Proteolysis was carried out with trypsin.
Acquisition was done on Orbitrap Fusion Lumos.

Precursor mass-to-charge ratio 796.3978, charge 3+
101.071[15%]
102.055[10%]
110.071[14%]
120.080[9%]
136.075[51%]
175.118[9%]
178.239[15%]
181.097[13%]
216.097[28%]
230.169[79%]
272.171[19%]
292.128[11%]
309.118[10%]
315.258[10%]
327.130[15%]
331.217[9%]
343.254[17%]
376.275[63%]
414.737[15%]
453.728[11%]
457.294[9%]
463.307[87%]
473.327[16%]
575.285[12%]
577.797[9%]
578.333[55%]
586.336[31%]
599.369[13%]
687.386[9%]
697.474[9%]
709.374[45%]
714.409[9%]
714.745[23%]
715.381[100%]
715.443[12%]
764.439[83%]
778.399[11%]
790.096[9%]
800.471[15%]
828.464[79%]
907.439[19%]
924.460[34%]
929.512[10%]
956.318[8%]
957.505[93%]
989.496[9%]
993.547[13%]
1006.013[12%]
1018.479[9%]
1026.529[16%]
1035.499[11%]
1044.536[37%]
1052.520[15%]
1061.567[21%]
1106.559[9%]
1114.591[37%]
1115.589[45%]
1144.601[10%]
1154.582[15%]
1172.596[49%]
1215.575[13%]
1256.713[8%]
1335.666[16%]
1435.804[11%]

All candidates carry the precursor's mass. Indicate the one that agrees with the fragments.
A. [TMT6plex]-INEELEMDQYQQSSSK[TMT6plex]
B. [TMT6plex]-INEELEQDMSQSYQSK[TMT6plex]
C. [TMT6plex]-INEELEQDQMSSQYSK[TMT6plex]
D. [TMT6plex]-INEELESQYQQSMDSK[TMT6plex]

D, that is, [TMT6plex]-INEELESQYQQSMDSK[TMT6plex].

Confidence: 99%
Fragment ions: 101.071 -> imm Q, 102.055 -> imm E, 136.075 -> imm Y, 216.097 -> internal SQ, 230.169 -> intact tag, 292.128 -> internal QY, 315.258 -> a1, 343.254 -> b1, 376.275 -> y1, 453.728 -> y6-H2O 2+, 457.294 -> b2, 463.307 -> y2, 578.333 -> y3, 586.336 -> b3, 687.386 -> a4, 709.374 -> y4, 715.381 -> b4, 778.399 -> y5-H2O, 800.471 -> a5, 828.464 -> b5, 907.439 -> y6-NH3, 924.460 -> y6, 929.512 -> a6, 957.505 -> b6, 1026.529 -> b7-H2O, 1035.499 -> y7-NH3, 1044.536 -> b7, 1052.520 -> y7, 1144.601 -> a8, 1154.582 -> b8-H2O, 1172.596 -> b8, 1215.575 -> y8, 1335.666 -> b9